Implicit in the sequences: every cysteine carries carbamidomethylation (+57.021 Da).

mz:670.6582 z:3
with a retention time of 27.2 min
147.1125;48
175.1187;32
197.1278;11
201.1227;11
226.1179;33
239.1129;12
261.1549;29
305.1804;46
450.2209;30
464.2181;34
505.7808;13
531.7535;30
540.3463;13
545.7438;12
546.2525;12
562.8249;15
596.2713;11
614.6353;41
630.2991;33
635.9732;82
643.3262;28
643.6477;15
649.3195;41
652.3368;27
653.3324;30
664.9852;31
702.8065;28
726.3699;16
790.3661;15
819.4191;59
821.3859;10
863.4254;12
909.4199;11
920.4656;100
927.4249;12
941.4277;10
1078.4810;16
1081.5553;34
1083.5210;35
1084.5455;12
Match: KGDQLTM(+15.99)HYTGTLQDGTK [strong, 90%]
Calculated monoisotopic mass: 2008.9524 Da
Precursor mass error: +0.2 ppm
Explained intensity: 48%
Bonds covered: 8 of 17
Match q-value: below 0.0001
Neutral mass: 2008.953 Da
Stretches of unproven order: G2-T6, G11-D15, G16-T17
Annotated peaks: y1 (147.1125), y3 (305.1804), b8²⁺ (464.2181), b9²⁺ (545.7438), b10²⁺ (596.2713), b6 (643.3262), precursor-CH4SO³⁺ (649.3195), precursor-NH3³⁺ (664.9852), b7-CH4SO (726.3699), b7 (790.3661), y8 (819.4191), b8-CH4SO (863.4254), b8-H2O (909.4199), y9 (920.4656), b8 (927.4249), y17²⁺ (941.4277), y10 (1083.5210)

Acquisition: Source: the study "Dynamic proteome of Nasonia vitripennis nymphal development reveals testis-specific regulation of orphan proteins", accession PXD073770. Organism: Nasonia vitripennis. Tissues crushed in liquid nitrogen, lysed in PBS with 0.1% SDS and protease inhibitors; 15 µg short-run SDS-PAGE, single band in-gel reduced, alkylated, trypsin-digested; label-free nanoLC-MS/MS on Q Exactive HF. Proteins were cut into peptides with trypsin. Source instrument: Q Exactive HF.